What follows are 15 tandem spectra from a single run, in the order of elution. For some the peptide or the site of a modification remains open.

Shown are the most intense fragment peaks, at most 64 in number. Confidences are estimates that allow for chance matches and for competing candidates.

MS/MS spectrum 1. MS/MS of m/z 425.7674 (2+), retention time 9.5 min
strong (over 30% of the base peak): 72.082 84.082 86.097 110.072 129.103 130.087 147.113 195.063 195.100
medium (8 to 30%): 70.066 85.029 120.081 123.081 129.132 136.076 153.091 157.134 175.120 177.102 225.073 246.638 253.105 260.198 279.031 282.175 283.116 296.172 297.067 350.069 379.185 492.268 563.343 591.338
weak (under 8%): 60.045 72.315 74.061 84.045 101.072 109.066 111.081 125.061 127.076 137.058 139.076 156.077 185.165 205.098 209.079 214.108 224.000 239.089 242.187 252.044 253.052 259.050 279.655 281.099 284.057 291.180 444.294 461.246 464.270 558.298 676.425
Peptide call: [Formyl]-RGHLVLK, 70%; else none of these, 30%
Fragment annotation:
86.097: imm(L/I)
129.103: y1-H2O
72.082: imm(V)
147.113: y1
84.082: imm(K-NH3)
110.072: imm(H)
130.087: y1-NH3
492.268: b4
379.185: b3
591.338: b5
260.198: y2
246.638: b4^2
563.343: a5
296.172: b5^2
242.187: y2-H2O

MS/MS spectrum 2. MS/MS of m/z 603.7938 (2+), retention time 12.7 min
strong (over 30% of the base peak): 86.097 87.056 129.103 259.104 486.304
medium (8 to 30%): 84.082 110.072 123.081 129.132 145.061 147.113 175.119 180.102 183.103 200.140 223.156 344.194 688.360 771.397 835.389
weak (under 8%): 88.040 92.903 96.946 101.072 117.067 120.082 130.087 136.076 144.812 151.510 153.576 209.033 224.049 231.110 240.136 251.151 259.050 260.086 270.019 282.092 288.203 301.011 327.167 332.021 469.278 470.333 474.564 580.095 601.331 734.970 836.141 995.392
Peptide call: SGNIM[Oxidation]SDPTLR, 99%
Fragment annotation:
486.304: y4
259.104: b3
87.056: imm(N)
86.097: imm(L/I)
771.397: y7-CH4SO
175.119: y1
688.360: y6
145.061: b2
601.331: y5
88.040: imm(D)
469.278: y4-NH3
231.110: a3
288.203: y2
117.067: a2

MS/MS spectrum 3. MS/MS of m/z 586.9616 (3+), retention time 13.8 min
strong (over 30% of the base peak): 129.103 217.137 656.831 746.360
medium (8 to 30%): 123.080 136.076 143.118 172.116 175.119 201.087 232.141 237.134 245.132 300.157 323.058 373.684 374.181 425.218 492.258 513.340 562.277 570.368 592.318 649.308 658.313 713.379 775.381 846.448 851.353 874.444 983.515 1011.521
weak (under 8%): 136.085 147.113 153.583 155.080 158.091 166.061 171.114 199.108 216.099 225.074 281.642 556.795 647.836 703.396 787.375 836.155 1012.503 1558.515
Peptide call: AGFEVRDVHPSHYSR at M+2, 99%
Fragment annotation:
746.360: y6
175.119: y1
136.076: imm(Y)
775.381: b7
874.444: b8
658.313: b12-NH3^2
649.308: y5
425.218: y3
1011.521: b9
373.684: y6^2
562.277: y4
846.448: a8
983.515: a9
281.642: y4^2
158.091: y1-NH3

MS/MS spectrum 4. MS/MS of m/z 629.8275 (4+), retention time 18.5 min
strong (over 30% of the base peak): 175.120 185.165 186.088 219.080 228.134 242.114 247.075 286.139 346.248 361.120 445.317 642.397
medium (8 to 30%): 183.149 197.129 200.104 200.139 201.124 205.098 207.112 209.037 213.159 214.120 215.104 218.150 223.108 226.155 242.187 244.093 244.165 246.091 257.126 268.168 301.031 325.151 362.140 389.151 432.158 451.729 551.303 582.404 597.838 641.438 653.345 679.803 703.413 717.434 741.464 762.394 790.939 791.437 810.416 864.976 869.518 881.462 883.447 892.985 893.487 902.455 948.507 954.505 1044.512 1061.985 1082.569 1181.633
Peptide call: AVDMNAQGFGTLKVQEHQDVKAK at M+2, 80%; else AVDMN[Deamidated]AQGFGTLKVQEHQDVKAK at M+1, 5%
Fragment annotation, taking the likeliest candidate:
286.139: b3
346.248: y3
445.317: y4
200.139: y2-H2O
218.150: y2
893.487: y16^2+i
201.124: y2-NH3
1181.633: y10
948.507: y17-NH3^2
892.985: y16^2
791.437: y14^2+i
790.939: y14^2
1082.569: y9
954.505: y8

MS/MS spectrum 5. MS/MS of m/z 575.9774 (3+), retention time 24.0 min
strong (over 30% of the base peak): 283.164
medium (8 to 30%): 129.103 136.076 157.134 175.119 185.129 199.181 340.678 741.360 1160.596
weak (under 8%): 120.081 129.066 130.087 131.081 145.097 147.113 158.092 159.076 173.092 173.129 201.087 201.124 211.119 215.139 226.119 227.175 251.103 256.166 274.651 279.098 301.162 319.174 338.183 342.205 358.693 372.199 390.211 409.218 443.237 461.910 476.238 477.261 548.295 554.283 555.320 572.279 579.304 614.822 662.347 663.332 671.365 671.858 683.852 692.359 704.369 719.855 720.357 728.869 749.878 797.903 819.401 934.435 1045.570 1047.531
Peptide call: LLDYLRGVDDARYR at M+1, 99%
Fragment annotation:
283.164: y4^2
199.181: a2
340.678: y5^2
175.119: y1
1160.596: b10
136.076: imm(Y)
741.360: y12-NH3^2
797.903: y13-NH3^2
1045.570: b9
338.183: y2
683.852: y11-NH3^2
461.910: y11^3
227.175: b2
548.295: y4-NH3
934.435: y8-NH3
342.205: b3
749.878: y12^2
274.651: y4-NH3^2
158.092: y1-NH3
477.261: y3-NH3
251.103: int(DY-CO)
279.098: int(DY)
554.283: y9^2
476.238: y8^2
692.359: y11^2

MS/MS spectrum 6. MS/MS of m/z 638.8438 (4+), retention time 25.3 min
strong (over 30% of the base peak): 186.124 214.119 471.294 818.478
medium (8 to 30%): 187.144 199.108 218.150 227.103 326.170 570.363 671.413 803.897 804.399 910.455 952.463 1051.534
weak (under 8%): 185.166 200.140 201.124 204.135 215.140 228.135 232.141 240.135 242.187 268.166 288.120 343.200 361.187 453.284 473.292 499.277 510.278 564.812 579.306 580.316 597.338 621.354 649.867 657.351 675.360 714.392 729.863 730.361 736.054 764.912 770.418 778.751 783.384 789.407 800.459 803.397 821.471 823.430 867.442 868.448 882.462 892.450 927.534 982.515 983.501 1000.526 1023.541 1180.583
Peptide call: LYRFWGSLTEGLKTGRPQNEAK at M+1, 90%
Fragment annotation:
1051.534: y19-NH3^2
910.455: b7
218.150: y2
649.867: y12^2
1000.526: y9
200.140: y2-H2O
892.450: b7-H2O
982.515: y9-H2O
764.912: y14^2
823.430: b6
882.462: y8-NH3
580.316: b4
510.278: y14^3
778.751: b20^3
201.124: y2-NH3
1023.541: b8
564.812: y10^2
621.354: y11^2
714.392: y13^2
983.501: y9-NH3

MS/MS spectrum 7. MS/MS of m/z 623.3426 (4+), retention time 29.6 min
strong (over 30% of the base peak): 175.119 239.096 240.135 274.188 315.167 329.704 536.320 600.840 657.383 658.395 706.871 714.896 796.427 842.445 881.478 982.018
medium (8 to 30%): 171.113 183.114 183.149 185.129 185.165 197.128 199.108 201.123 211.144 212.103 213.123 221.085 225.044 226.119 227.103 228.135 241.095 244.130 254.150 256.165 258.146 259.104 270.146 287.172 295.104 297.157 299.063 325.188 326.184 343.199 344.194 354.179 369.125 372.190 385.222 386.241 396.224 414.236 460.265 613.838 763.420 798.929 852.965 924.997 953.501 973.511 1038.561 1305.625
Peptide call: ASVGVIGGSGLYDIEGLKDVREVR at M+1, 99%
Fragment annotation:
982.018: y18^2
796.427: y13^2
657.383: y11^2
329.704: y5^2
274.188: y2
175.119: y1
658.395: y5
714.896: y12^2
315.167: b4
536.320: y9^2
240.135: b3-H2O
600.840: y10^2
881.478: y15^2
171.113: int(IG)
953.501: y17^2
297.157: b4-H2O
386.241: a5
228.135: int(IGG)
924.997: y16^2
396.224: b5-H2O
287.172: a4
852.965: y14^2
256.165: int(VGV)
414.236: b5
973.511: y18-NH3^2
343.199: int(KDV)
259.104: int(GGSG)
1038.561: y19^2
244.130: int(KD)
258.146: b3
385.222: y3-H2O

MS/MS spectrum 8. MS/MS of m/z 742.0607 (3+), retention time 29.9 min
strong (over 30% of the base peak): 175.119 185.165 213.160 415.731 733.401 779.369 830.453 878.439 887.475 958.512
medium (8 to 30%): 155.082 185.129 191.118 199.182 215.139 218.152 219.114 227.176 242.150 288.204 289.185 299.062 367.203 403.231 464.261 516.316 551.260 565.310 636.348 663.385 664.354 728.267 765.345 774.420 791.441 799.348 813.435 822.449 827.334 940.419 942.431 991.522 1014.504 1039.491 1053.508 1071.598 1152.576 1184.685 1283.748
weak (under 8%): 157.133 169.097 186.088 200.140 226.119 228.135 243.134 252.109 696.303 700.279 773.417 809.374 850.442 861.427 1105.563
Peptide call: LVMDETNHVLLAGPPATAFAR at M+1, 99%
Fragment annotation:
185.165: a2
733.401: y7
887.475: y9
830.453: y8
213.160: b2
958.512: y10
415.731: y8^2
175.119: y1
940.419: b8
1184.685: y12
1071.598: y11
1039.491: b9
565.310: y5
636.348: y6
1152.576: b10
367.203: y7^2
199.182: int(LL-CO)
155.082: int(GP)
227.176: int(LL)
464.261: y4
1283.748: y13
219.114: int(AF)
191.118: int(AF-CO)
242.150: int(LAG)
185.129: int(LA)
813.435: y8-NH3
157.133: int(LA-CO)
252.109: int(NH)
169.097: int(PA)
226.119: int(AGP)

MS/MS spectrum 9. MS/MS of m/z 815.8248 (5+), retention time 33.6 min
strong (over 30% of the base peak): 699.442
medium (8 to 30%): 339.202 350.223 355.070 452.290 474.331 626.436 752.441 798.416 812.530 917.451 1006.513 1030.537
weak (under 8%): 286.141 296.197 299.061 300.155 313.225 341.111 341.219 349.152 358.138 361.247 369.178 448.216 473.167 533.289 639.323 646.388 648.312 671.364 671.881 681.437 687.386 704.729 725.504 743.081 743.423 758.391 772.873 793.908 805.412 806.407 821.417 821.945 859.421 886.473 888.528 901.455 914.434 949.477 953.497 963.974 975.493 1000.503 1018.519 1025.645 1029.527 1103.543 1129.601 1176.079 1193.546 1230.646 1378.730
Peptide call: GIAVDQNDGSVYVVDMGNHRIQKFDTSTNVLPQLLTK at M+2, 25%; else GIAVDQNDGSVYVVDMGN[Deamidated]HRIQKFDTSTNVLPQLLTK at M+1, 20%; else GIAVDQNDGSVYVVDMGNHRIQ[Deamidated]KFDTSTNVLPQLLTK at M+1, 5%; else none of these, 50%
Fragment annotation, taking the likeliest candidate:
699.442: y6
339.202: int(LPQ)
812.530: y7
452.290: int(LPQL)
350.223: y6^2
474.331: y4
313.225: a4
286.141: int(AVD)
361.247: y3
1025.645: y9
341.219: b4
1176.079: b22-H2O^2
681.437: y6-H2O
358.138: int(DQN)
473.167: int(DQND)

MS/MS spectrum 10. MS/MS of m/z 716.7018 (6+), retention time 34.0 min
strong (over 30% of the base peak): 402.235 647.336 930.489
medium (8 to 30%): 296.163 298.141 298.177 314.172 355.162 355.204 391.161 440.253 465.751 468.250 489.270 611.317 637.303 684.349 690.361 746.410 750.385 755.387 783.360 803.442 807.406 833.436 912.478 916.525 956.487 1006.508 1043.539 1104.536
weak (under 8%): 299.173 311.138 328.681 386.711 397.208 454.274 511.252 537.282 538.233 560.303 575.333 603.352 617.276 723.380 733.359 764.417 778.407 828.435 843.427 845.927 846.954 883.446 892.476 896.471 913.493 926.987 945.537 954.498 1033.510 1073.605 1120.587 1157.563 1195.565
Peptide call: LASHAGFAQAQVSLWDRVAVTGGIRQDHYNIFGDATTYR at M+3, 55%; else none of these, 45%
Fragment annotation:
783.360: y7
611.317: y5
755.387: b8
684.349: b7
355.162: y6-NH3^2
1157.563: y10
537.282: b6
883.446: b9

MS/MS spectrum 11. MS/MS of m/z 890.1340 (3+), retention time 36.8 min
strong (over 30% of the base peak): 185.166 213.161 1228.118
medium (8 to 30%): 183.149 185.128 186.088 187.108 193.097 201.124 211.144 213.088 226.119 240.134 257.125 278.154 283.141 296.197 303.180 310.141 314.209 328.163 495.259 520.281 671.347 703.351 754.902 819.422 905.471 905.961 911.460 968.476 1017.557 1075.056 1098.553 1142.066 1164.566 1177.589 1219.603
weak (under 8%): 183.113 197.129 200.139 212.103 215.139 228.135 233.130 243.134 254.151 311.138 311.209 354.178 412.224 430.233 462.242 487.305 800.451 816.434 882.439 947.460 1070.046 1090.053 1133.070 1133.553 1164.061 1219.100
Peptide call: LVTASGITDVSDGRIRDIYDELMK at M+1, 90%
Fragment annotation:
185.166: a2
213.161: b2
1228.118: y22^2
1142.066: y20^2
278.154: y2
1219.603: y22-NH3^2
314.209: b3
905.471: y15^2
754.902: y12^2
520.281: y4
296.197: b3-H2O
1177.589: y21^2
911.460: y7
1164.566: y9-H2O
1098.553: y19^2
187.108: int(VS)
201.124: int(VT)
1090.053: y19-NH3^2
215.139: int(IT)
1133.553: y20-NH3^2
1133.070: y20-H2O^2
1219.100: y22-H2O^2
197.129: int(IT-H2O)
183.113: int(VT-H2O)
243.134: int(EL)
1070.046: y18^2

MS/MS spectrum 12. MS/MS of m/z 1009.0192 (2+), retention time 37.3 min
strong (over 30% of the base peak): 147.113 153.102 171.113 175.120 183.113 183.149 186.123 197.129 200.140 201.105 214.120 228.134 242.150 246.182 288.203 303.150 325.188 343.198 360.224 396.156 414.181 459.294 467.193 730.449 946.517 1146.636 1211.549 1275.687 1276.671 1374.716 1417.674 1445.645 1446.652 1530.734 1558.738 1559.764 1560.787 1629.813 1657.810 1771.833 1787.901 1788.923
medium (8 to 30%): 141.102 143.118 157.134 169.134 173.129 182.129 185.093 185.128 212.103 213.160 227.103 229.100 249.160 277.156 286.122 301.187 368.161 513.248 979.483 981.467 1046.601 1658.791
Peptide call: [Formyl]-YGFANPFRTEYAIVNVK, 85%; else none of these, 15%
Fragment annotation:
1446.652: b12+i
1445.645: b12
147.113: y1
1211.549: b10
1558.738: b13
396.156: b3
246.182: y2
360.224: y3
467.193: b4
1530.734: a13
459.294: y4
1629.813: a14
343.198: y3-NH3
1771.833: b15
1657.810: b14
981.467: b8
368.161: a3

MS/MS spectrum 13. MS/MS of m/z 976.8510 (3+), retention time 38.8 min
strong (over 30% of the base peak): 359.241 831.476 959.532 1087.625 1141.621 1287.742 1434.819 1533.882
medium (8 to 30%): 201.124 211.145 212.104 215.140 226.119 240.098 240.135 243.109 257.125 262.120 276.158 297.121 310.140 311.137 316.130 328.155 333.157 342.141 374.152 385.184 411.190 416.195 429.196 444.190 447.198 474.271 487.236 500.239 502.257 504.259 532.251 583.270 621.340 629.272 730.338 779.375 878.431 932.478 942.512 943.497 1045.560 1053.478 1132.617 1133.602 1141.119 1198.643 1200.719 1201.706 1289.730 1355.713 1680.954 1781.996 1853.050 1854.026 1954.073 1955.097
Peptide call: AQQGFNPTETATFVFSLKQPLFDAIR at M+2, 90%; else AQQGFN[Deamidated]PTETATFVFSLKQPLFDAIR at M+1, 10%
Fragment annotation, taking the likeliest candidate:
831.476: y7
1434.819: y12
359.241: y3
959.532: y8
1087.625: y9
1141.621: y20^2+i
1287.742: y11
1533.882: y13
333.157: int(QGF)
1200.719: y10
1781.996: y15
1680.954: y14
212.104: int(NP)
328.155: b3
1141.119: y20^2
262.120: int(FN)
942.512: y8-NH3
447.198: int(QGFN)
629.272: b6-NH3
257.125: int(QQ)
311.137: b3-NH3
226.119: int(QP)
1853.050: y16
1132.617: y20-NH3^2
504.259: a5
532.251: b5
385.184: b4
474.271: y4
211.145: int(PL)
621.340: y5
201.124: int(SL)
1355.713: y24-NH3^2
1954.073: y17
416.195: int(GFNP)
500.239: int(PTETA)

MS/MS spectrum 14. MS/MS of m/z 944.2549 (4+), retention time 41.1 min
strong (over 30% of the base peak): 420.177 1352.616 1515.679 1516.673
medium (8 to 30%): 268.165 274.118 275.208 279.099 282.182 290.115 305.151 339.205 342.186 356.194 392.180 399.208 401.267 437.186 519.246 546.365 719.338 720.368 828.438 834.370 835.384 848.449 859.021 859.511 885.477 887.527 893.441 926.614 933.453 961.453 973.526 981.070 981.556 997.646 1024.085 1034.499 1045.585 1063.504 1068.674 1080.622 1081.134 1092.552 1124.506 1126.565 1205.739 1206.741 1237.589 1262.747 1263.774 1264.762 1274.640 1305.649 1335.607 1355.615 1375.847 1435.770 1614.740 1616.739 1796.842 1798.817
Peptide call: [Formyl]-LYDVDGNRYLDYVLSWGPMILGHAAPAVISAIKK, 80%; else none of these, 20%
Fragment annotation:
1352.616: b11
1516.673: b12+i
1515.679: b12
420.177: b3
926.614: y9
1024.085: y20^2
275.208: y2
1262.747: y13
305.151: b2
887.527: y18^2
1206.741: y12+i
1375.847: y14
1614.740: b13
1068.674: y11
961.453: b8
1205.739: y12
279.099: int(YD)
268.165: int(PAV)
997.646: y10
339.205: int(APAV)
392.180: a3
1796.842: b15-H2O
1124.506: b9
859.021: y17^2
274.118: int(SW)
546.365: y5
519.246: b4
1080.622: y21^2
399.208: int(GPMI)
1237.589: b10
342.186: int(PMI)
1335.607: b11-NH3

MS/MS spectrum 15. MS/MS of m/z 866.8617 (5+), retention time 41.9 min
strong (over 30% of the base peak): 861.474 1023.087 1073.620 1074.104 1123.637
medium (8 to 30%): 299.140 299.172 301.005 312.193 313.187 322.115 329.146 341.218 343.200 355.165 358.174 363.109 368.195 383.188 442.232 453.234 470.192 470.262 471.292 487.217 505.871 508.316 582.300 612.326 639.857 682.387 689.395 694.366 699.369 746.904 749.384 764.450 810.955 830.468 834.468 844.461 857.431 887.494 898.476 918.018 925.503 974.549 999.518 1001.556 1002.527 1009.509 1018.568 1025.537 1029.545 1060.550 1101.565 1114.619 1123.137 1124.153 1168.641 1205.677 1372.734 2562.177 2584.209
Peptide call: SAAQELVQAIQSVMKGDYYVTPLITKDVISTFLTMGRPR at M+3, 45%; else SAAQELVQAIQ[Deamidated]SVMKGDYYVTPLITKDVISTFLTMGRPR at M+2, 35%; else none of these, 20%
Fragment annotation, taking the likeliest candidate:
1023.087: y18^2
1073.620: y19^2
861.474: y15^2
1123.637: y20^2+i
918.018: y16^2
746.904: y13^2
329.146: int(AQE)
299.172: int(VQA)
974.549: y17^2
487.217: b5
682.387: y18^3
689.395: y12^2
1123.137: y20^2
810.955: y14^2
898.476: b9
358.174: b4
341.218: int(LVQ)
639.857: y11^2
1114.619: y20-NH3^2
442.232: int(AQEL)
470.192: b5-NH3
343.200: int(KDV)
830.468: y7
699.369: b7
312.193: int(TPL)
470.262: int(QELV)
313.187: int(QAI)

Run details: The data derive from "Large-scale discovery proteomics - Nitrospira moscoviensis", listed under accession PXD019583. organism=Nitrospira moscoviensis. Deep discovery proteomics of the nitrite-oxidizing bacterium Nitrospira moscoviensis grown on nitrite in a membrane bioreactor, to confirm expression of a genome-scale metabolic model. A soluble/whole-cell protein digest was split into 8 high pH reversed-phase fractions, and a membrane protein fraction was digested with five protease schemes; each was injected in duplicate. The sample: strain: M-1; genome: NZ_CP011801.1; material: cells; medium: NOB mineral salts medium with nitrite; setting: membrane bioreactor, steady state; extract: membrane protein fraction (DDM solubilised). Enzymatic digestion was performed using trypsin. The instrument used was Q Exactive.